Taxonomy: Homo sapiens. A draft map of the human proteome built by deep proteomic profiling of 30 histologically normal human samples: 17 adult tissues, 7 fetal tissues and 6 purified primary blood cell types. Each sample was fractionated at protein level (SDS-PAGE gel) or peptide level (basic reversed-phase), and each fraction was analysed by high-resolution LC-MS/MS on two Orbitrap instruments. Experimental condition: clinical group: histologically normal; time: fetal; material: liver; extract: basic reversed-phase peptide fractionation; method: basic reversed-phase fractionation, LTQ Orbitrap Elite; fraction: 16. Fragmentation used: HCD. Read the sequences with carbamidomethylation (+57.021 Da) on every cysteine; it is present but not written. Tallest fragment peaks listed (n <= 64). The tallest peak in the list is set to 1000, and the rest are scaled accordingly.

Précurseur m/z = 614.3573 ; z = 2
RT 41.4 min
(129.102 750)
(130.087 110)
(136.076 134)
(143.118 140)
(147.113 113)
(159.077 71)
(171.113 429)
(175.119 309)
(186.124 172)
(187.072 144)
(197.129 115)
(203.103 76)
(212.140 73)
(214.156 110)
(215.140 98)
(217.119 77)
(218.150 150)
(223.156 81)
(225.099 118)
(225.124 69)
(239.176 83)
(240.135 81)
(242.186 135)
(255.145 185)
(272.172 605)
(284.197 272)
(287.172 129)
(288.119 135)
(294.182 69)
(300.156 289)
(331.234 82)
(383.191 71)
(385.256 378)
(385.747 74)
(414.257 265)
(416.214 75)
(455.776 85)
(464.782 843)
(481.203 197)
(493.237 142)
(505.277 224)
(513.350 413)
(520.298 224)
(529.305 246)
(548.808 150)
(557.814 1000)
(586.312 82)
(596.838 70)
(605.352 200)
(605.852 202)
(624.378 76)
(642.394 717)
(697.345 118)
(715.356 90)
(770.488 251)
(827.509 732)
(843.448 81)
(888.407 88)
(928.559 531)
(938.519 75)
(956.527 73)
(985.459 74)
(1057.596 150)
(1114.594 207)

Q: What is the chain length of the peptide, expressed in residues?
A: Peptide length = 11 residues.

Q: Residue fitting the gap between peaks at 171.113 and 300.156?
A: Difference 129.043, in line with glutamate (E) (residue mass 129.043).

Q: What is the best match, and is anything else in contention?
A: LGETGKEKLPR
Conf.: 99%

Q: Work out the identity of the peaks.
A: 175.12 y1 +R | 272.17 y2 +P | 385.26 y3 +L | 513.35 y4 +K | 642.39 y5 +E | 770.49 y6 +K | 385.75 y6++ | 827.51 y7 +G | 414.26 y7++ | 928.56 y8 +T | 464.78 y8++ | 1057.60 y9 +E | 529.31 y9++ | 557.81 y10++ +G | 171.11 b2 +LG | 300.16 b3 +E | 586.31 b6 +TGK | 715.36 b7 +E | 843.45 b8 +K | 255.15 y2-NH3 | 624.38 y5-H2O | 455.78 y8-H2O++ | 520.30 y9-H2O++ | 548.81 y10-H2O++ | 383.19 b4-H2O | 697.35 b7-H2O | 143.12 a2 | 605.35 p-H2O++ | 159.08 int. TG | 186.12 int. GK | 187.07 int. GE | 242.19 int. KL | 287.17 int. TGK | 288.12 int. GET | 416.21 int. ETGK | 605.85 p-H2O++ iso1